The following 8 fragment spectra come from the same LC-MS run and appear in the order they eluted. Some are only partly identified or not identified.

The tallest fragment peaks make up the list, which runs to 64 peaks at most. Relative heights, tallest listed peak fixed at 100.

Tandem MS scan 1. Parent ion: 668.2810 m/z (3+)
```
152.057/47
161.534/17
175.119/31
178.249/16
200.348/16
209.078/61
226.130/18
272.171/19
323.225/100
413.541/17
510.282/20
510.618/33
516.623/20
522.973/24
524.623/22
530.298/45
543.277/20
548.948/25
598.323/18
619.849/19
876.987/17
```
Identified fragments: no ion series assigned
Potential peptides: unknown

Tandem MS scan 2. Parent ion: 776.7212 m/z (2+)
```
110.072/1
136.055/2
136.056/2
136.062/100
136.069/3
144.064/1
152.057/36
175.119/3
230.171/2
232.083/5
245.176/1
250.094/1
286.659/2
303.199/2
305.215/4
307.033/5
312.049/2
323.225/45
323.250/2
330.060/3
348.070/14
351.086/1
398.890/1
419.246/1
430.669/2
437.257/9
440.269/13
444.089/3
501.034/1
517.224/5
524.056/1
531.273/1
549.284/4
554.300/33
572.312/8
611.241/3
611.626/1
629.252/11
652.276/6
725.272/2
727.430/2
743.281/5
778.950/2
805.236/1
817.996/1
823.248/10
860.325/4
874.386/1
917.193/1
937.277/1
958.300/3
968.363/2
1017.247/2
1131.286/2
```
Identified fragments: no ion series assigned
Potential peptides: unassigned

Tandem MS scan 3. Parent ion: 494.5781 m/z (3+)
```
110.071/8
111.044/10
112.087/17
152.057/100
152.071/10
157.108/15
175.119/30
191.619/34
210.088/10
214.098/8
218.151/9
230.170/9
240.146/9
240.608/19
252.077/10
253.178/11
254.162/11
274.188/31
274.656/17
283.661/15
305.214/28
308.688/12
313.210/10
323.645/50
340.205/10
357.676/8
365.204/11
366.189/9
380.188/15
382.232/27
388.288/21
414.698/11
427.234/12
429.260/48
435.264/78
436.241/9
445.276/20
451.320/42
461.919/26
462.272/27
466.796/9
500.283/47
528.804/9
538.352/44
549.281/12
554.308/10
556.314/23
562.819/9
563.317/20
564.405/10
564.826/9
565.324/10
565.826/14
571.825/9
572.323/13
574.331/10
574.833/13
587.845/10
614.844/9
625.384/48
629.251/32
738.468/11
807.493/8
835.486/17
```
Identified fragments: no ion series assigned
Potential peptides: unidentified

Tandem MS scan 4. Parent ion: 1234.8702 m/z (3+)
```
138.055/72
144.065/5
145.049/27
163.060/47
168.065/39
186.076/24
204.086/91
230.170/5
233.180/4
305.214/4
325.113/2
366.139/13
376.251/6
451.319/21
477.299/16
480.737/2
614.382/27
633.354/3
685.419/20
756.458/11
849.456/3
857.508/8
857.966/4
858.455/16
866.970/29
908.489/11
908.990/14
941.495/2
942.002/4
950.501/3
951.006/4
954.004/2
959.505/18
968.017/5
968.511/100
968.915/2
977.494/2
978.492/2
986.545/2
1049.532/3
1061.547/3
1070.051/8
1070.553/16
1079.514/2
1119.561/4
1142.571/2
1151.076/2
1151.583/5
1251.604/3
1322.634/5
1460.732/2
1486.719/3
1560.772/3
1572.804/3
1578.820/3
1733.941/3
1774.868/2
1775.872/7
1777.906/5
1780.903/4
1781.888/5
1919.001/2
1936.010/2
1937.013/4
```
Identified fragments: no ion series assigned
Potential peptides: no confident match

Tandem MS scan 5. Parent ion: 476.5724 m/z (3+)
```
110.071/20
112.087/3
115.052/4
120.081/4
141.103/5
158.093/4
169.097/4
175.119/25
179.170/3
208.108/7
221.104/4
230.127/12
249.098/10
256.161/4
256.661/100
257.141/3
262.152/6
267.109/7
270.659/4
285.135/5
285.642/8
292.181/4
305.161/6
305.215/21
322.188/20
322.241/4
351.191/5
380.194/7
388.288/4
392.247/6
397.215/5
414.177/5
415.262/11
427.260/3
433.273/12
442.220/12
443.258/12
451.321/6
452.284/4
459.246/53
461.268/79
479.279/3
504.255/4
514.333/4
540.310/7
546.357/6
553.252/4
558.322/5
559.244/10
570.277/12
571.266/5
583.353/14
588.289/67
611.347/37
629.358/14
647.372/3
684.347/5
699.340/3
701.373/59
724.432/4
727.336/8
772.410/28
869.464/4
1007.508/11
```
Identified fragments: 175.119: y1; 701.373: y6; 351.191: y6(2+); 772.410: y7; 869.464: y8; 392.247: b1; 559.244: b2; 727.336: b4; 158.093: y1-17; 684.347: y6-17; 461.268: b2-98; 558.322: b3-98; 629.358: b4-98; 699.340: a4; 112.087: imm R-17; 305.215: tag ion
Potential peptides:
  (+304.21)-SS(+79.97)PAGRDPTR	tentative, 45%
  another sequence or form	tentative, 55%

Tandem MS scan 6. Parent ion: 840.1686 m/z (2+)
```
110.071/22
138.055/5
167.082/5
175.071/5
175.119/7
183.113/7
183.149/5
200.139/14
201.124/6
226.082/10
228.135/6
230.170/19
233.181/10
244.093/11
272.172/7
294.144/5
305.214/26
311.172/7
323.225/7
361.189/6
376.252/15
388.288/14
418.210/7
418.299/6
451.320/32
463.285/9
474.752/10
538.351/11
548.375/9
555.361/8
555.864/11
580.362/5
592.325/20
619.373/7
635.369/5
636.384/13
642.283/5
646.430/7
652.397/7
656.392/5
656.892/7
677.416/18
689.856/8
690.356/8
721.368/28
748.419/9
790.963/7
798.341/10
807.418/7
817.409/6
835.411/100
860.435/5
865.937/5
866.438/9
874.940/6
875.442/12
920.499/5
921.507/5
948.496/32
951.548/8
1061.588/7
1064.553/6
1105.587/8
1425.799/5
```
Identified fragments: no ion series assigned
Potential peptides: none found

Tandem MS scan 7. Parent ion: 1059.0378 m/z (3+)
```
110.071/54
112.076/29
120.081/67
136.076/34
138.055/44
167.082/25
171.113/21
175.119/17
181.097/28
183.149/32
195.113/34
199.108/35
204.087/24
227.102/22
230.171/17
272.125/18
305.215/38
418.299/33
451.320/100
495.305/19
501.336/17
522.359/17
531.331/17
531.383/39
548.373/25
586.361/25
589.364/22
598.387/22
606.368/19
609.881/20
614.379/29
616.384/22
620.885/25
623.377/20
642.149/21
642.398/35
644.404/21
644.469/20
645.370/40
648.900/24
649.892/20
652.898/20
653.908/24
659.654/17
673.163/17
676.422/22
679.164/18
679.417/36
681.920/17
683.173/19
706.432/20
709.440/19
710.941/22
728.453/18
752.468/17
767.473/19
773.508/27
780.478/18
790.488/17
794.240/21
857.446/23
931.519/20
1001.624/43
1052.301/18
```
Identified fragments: no ion series assigned
Potential peptides: no peptide assigned

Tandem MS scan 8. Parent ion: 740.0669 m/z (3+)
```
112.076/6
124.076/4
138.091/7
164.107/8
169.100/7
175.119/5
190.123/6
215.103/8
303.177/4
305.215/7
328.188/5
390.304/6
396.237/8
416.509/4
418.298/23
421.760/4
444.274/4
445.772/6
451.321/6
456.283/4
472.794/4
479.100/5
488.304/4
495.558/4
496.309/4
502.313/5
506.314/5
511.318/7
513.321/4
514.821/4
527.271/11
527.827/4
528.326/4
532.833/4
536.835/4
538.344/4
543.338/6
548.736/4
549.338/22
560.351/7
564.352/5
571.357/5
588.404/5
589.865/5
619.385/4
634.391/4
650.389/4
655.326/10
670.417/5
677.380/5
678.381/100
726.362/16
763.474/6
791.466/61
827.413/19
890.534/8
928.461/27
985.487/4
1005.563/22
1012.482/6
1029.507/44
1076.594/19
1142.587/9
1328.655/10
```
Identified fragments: 175.119: y1; 303.177: y2; 527.271: y4; 655.326: y5; 726.362: y6; 827.413: y7; 928.461: y8; 1029.507: y9; 1142.587: y10; 1328.655: y12; 418.298: b1; 549.338: b2; 678.381: b3; 791.466: b4; 890.534: b5; 1005.563: b6; 1076.594: b7; 1012.482: y9-17; 390.304: a1; 650.389: a3; 763.474: a4; 215.103: int(VD); 328.188: int(IVD); 305.215: tag ion
Potential peptides:
  (+304.21)-IMEIVDAITTTAQSHQR	firm, 99%
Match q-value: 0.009

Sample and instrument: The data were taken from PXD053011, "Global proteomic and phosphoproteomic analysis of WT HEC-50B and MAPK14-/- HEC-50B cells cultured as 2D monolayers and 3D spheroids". The biological material was derived from Homo sapiens. Conditions of this sample: strain: HEC-50B; material: cells; time: 12 days culture; extract: phosphopeptides (Fe-NTA enrichment); mixed conditions: wild type and MAPK14 knockout, 2D monolayer and 3D spheroid; fraction: 4. The proteins had been digested by trypsin. Fragmentation by HCD; spectra measured on Orbitrap Exploris 480.